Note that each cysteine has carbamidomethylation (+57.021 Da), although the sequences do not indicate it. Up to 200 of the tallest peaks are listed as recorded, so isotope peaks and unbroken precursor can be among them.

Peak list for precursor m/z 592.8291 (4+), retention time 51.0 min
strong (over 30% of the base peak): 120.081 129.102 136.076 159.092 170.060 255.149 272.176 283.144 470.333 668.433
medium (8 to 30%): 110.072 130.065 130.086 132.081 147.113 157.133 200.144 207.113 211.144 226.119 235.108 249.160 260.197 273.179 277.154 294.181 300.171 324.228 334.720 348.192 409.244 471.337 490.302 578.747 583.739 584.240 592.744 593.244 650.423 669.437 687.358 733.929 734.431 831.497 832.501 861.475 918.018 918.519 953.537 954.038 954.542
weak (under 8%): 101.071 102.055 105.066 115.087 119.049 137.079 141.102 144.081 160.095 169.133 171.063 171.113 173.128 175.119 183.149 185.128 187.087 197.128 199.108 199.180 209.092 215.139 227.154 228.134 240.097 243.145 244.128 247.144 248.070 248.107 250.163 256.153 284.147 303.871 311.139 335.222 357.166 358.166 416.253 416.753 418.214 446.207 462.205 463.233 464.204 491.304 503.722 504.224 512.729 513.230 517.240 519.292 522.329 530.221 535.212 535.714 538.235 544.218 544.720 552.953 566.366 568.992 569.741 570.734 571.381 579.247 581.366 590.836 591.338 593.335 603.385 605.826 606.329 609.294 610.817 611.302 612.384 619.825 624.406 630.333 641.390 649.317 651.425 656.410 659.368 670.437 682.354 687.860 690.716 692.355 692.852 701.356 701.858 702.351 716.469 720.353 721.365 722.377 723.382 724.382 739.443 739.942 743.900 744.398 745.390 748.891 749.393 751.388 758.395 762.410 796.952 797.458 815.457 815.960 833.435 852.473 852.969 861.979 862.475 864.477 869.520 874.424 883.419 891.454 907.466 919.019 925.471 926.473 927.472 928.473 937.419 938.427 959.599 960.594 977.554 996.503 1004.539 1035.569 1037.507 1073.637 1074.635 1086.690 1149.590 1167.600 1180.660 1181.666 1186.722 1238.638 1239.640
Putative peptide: WLYALEDKYINKYPTPLIK, 99%
PTMs: none
Formula: C116H174N24O29
Monoisotopic mass: 2367.2879 Da
Matched intensity: 54%
Bond coverage: 15 of 18
Neutral mass: 2367.287 Da
Identified fragments:
  147.113 y1+
  260.197 y2+
  470.333 y4+
  571.381 y5+
  668.433 y6+
  334.720 y6++
  831.497 y7+
  416.253 y7++
  959.599 y8+
  1073.637 y9+
  1186.722 y10+
  739.443 y12++
  796.952 y13++
  861.475 y14++
  918.018 y15++
  953.537 y16++
  300.171 b2+
  463.233 b3+
  129.102 y1-H2O+
  130.086 y1-NH3+
  227.154 y4-NH3++
  650.423 y6-H2O+
  852.473 y14-H2O++
  852.969 y14-NH3++
  272.176 a2+
  157.133 int(AL-CO)
  171.113 int(PT-CO)
  183.149 int(PL-CO)
  185.128 int(AL)
  199.108 int(PT)
  207.113 int(YA-CO)
  211.144 int(PL)
  228.134 int(IN)
  235.108 int(YA)
  243.145 int(NK)
  244.128 int(DK)
  249.160 int(LY-CO)
  277.154 int(LY)
  324.228 int(PLI)
  348.192 int(LYA)
  409.244 int(PTPL)
  519.292 int(KYIN)
  522.329 int(PTPLI)
  102.055 immonium E
  136.076 immonium Y
  159.092 immonium W
  137.079 immonium Y isotope
  160.095 immonium W isotope
  250.163 int(LY-CO) isotope
  273.179 a2+ isotope
  335.222 y6++ isotope
  416.753 y7++ isotope
  471.337 y4+ isotope
  651.425 y6-H2O+ isotope
  669.437 y6+ isotope
  670.437 y6+ 2nd isotope
  739.942 y12++ isotope
  797.458 y13++ isotope
  832.501 y7+ isotope
  861.979 y14++ isotope
  862.475 y14++ 2nd isotope
  918.519 y15++ isotope
  919.019 y15++ 2nd isotope
  954.038 y16++ isotope
  954.542 y16++ 2nd isotope
  960.594 y8+ isotope
  1074.635 y9+ isotope

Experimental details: The material is from Homo sapiens. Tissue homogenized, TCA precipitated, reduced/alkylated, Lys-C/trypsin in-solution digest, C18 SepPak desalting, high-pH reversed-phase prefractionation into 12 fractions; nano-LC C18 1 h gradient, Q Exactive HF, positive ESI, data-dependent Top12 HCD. The sample: material: right atrium biopsy; clinical group: mitral valve regurgitation; fraction: 6. The proteins were cleaved with trypsin. The technique used to fragment the peptides was HCD.